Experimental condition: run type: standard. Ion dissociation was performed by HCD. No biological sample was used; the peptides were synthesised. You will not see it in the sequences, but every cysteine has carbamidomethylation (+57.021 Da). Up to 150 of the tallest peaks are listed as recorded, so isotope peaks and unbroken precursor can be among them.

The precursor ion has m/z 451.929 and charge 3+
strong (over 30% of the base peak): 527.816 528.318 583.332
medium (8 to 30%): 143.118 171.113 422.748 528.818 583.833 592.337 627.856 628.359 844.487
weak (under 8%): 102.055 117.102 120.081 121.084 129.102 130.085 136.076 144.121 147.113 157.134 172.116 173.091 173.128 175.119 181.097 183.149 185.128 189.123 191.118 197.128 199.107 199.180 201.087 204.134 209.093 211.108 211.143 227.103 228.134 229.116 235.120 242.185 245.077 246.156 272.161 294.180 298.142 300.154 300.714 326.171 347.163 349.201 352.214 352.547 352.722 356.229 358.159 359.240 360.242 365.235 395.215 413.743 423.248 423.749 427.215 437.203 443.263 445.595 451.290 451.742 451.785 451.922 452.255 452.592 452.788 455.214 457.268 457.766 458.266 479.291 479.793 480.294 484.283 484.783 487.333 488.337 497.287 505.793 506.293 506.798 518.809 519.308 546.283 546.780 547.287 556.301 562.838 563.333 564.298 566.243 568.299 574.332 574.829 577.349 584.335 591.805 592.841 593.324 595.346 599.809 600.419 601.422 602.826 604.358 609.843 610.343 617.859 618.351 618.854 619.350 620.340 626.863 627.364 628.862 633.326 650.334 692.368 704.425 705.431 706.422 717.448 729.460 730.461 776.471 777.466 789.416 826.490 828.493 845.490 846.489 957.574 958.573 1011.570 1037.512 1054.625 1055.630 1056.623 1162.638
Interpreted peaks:
175.12  y1+
246.16  y2+
359.24  y3+
487.33  y4+
600.42  y5+
300.71  y5++
729.46  y6+
365.24  y6++
844.49  y7+
422.75  y7++
957.57  y8+
479.29  y8++
1054.63  y9+
527.82  y9++
352.21  y9+++
592.34  y10++
627.86  y11++
171.11  b2+
300.15  b3+
356.23  y6-H2O++
413.74  y7-H2O++
518.81  y9-H2O++
583.33  y10-H2O++
1162.64  b11-NH3+
143.12  a2+
272.16  a3+
157.13  internal-LA-CO
173.09  internal-AE-CO
183.15  internal-PI-CO
185.13  internal-LA
199.11  internal-EP-CO
201.09  internal-AE
209.09  internal-EP-H2O
211.14  internal-PI
227.10  internal-EP
229.12  internal-ID
242.19  internal-LK
245.08  internal-DE
298.14  internal-AEP
326.17  internal-PID
358.16  internal-IDE
455.21  internal-EPID
568.30  internal-PIDEL
102.06  E immonium
144.12  a2+ 13C
172.12  b2+ 13C
352.55  y9+++ 13C
360.24  y3+ 13C
423.25  y7++ 13C
423.75  y7++ 13C2
479.79  y8++ 13C
480.29  y8++ 13C2
488.34  y4+ 13C
519.31  y9-H2O++ 13C
528.32  y9++ 13C
528.82  y9++ 13C2
583.83  y10-H2O++ 13C
584.34  y10-H2O++ 13C2
592.84  y10++ 13C
601.42  y5+ 13C
628.36  y11++ 13C
628.86  y11++ 13C2
730.46  y6+ 13C
845.49  y7+ 13C
846.49  y7+ 13C2
958.57  y8+ 13C
1055.63  y9+ 13C
Potential peptides:
- VAEPIDELKLAR, probability 99%
Modified residues: none
Molecular formula: C60H104N16O19
Monoisotopic mass: 1352.7664 Da
Share of listed intensity explained: 82%
Precursor neutral mass: 1352.765 Da